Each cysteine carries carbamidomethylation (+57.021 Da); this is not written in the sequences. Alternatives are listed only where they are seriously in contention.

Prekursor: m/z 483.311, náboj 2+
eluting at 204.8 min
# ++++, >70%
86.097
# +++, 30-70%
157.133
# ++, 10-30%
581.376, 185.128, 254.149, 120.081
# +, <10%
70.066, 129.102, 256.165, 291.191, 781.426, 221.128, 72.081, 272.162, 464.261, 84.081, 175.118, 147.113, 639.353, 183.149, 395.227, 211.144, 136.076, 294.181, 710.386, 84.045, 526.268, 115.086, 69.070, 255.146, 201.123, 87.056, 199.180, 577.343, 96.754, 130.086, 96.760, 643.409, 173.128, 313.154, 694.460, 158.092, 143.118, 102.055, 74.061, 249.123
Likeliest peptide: ASIIPLVPR
ID confidence: very likely, 95%
Mods: none | Matched intensity: 53% | Cleavages seen: 4 of 8 | Precursor neutral mass: 964.607 Da | Order not shown by the fragments: A1-I3, P5-V7
Marked peaks: {"y1": 175.118, "y5": 581.376, "y5^2": 291.191, "b3": 272.162, "b7": 694.460, "y1-NH3": 158.092, "y2-NH3": 255.146, "b3-H2O": 254.149, "internal-SI-CO": 173.128, "internal-IP-CO": 183.149, "internal-SI": 201.123, "internal-IP": 211.144, "imm. P": 70.066, "imm. V": 72.081, "imm. L/I": 86.097}
Probably mixed in: ALAALMTFK, charge 2, m/z 483.28; its peaks: y1 147.113, b2 185.128, b3 256.165, y2 294.181, y3 395.227, y4 526.268, y5 639.353, y6 710.386, y7 781.426

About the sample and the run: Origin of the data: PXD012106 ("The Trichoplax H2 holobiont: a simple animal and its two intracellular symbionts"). The sample was sourced from Trichoplax sp. H2. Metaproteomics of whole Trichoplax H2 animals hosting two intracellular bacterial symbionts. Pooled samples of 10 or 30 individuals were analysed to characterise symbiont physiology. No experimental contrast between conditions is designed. Sample conditions: material: whole animals. The sample was digested using trypsin. MS/MS on Q Exactive, fragmentation by HCD.